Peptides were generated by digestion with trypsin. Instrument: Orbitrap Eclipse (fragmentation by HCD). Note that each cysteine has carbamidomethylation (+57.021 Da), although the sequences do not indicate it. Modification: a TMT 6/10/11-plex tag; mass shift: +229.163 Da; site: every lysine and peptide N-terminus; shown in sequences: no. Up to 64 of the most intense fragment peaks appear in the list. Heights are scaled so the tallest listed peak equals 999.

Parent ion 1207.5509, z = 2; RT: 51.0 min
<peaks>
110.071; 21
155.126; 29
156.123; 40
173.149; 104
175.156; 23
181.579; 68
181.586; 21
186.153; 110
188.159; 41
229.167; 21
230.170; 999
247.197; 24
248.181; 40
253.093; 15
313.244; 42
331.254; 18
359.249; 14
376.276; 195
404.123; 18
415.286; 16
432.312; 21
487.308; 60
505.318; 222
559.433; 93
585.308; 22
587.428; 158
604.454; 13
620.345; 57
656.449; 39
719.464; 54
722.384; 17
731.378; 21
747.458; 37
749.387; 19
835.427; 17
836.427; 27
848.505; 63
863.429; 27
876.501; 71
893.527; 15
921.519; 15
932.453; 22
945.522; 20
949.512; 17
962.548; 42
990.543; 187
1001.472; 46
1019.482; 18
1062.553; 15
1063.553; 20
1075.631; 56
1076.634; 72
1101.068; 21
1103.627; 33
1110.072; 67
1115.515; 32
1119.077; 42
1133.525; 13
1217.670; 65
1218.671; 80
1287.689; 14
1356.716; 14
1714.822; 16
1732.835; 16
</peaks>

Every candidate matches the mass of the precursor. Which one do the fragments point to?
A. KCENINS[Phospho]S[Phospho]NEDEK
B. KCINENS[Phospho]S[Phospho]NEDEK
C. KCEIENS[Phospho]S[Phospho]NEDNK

Option A. b and y ions matched: 11 for A, 9 for B and 4 for C.

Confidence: confident, 99%
Annotated peaks: cleaved tag at 230.170, y1-NH3 at 359.249, y1 at 376.276, internal CEN at 404.123, y2-H2O at 487.308, y2 at 505.318, a1 at 559.433, b1 at 587.428, y3 at 620.345, a2 at 719.464, y4-H2O at 731.378, b2 at 747.458, y4 at 749.387, a3 at 848.505, y5 at 863.429, b3 at 876.501, y6-H3PO4 at 932.453, a4 at 962.548, b4 at 990.543, a5 at 1075.631, a5 M+1 at 1076.634, b5 at 1103.627, b6 at 1217.670, b6 M+1 at 1218.671